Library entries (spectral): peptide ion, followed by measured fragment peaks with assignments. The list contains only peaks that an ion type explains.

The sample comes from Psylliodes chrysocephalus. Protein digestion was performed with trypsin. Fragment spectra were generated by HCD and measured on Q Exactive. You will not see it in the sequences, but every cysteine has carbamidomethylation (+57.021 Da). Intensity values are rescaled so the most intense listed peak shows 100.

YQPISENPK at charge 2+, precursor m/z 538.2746
84.0813 / 1% Imm-K-NH3 | 86.0969 / 4% Imm-L/I | 129.1023 / 2% y1-H2O | 136.0756 / 100% Imm-Y | 147.1120 / 1% y1 |
183.1494 / 11% int(PI-CO) | 211.1432 / 6% int(PI) | 244.1642 / 8% y2 | 264.1344 / 3% a2 | 275.1026 / 21% b2-NH3 |
292.1286 / 41% b2 | 298.1747 / 1% int(PIS) | 331.1231 / 1% int(SEN) | 341.1816 / 3% y3-NH3 | 358.2071 / 6% y3 |
392.7129 / 37% y7 2+ | 427.2174 / 2% int(PISE) | 447.7346 / 5% y8-H2O 2+ | 487.2511 / 1% y4 | 541.2621 / 11% int(PISEN) |
574.2821 / 21% y5 | 687.3653 / 7% y6 | 766.4050 / 1% y7-H2O | 767.3914 / 2% y7-NH3 | 784.4191 / 85% y7 |
895.4429 / 2% y8-NH3
Match confidence: 0.99